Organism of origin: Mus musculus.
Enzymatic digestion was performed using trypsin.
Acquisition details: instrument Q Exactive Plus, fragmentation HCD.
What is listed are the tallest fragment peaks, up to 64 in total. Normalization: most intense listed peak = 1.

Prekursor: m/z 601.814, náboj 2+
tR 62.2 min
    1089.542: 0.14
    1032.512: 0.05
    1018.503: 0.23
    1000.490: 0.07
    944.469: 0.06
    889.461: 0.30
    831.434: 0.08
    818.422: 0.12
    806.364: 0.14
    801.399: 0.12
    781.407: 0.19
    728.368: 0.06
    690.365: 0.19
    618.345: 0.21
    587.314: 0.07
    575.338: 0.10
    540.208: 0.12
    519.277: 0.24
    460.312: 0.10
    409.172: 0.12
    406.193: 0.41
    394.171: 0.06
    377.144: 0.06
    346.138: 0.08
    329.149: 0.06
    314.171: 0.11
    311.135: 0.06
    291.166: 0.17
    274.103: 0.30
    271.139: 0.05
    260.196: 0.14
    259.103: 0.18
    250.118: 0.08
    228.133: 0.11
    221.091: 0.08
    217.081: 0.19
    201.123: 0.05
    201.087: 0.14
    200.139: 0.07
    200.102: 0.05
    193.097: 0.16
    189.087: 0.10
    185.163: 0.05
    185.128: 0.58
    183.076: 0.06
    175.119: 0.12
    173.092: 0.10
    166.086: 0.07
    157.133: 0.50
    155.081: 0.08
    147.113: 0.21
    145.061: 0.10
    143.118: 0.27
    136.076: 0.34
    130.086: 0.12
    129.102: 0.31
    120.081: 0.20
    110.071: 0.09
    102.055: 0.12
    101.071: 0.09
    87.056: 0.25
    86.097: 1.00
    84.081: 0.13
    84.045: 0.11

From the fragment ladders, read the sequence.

Taking the precursor at m/z 601.814 with its charge of 2+, we get a neutral mass of 1201.613 Da.

y ions in order from the C-terminus, measured from water plus a proton (19.018):
y1 147.113: +128.095 = K
y2 260.196: +113.083 = L/I
y4 460.312: +200.116 = a gap that could be L/I + S, or T + V
y5 575.338: +115.026 = D
y6 690.365: +115.027 = D
y7 818.422: +128.057 = Q
y8 889.461: +71.039 = A
y9 1018.503: +129.042 = E
y10 1089.542: +71.039 = A
Subtracting the last y ion from MH+: 113.08 = L/I

b fragments, read from the N-terminus, starting with one proton (1.007):
b2 185.128: +184.121 = a gap that could be A + L/I
b3 314.171: +129.043 = E

That gives LAEAQDD[200.116]LK; these steps do not settle the rest. I and L are not distinguished.

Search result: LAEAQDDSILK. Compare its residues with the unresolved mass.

200.116: SI, 200.116 by calculation
The peptide's calculated mass is 1201.619 Da.

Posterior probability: 99%
Interpreted peaks: E-H2O immonium at 84.045 | K-NH3 immonium at 84.081 | L/I immonium at 86.097 | Q immonium at 101.071 | E immonium at 102.055 | y1-H2O at 129.102 | y1-NH3 at 130.086 | y1 at 147.113 | a2 at 157.133 | b2 at 185.128 | y2 at 260.196 | b3 at 314.171 | y4 at 460.312 | y5 at 575.338 | y6 at 690.365 | y7-NH3 at 801.399 | y7 at 818.422 | y8 at 889.461 | y9-H2O at 1000.490 | y9 at 1018.503 | y10 at 1089.542